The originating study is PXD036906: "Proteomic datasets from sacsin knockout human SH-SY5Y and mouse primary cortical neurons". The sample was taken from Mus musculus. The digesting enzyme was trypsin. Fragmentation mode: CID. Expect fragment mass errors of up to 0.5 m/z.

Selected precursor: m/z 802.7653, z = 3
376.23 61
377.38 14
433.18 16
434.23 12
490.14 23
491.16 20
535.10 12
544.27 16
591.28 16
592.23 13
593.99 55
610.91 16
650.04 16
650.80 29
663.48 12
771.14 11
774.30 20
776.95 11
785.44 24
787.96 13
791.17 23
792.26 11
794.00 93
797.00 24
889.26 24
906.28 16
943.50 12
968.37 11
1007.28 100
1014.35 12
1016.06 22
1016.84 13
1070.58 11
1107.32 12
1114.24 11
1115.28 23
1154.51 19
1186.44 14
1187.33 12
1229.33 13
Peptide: (tmt)-ISVGSDADLVIW(diox)DPDSVK(tmt)
How sure: 40%
Other possibilities: n/a
Measured neutral mass: 2405.274 Da
Interpreted peaks:
376.23	y1
889.26	y6
1107.32	y7
610.91	y8++
1186.44	b10
593.99	b10++
1016.06	b17++
535.10	b9-H2O++
1007.28	b17-H2O++
544.27	b9++ or y3-H2O
774.30	y5 or y11++
797.00	parent-H2O+++
377.38	y1 isotope
1187.33	b10 isotope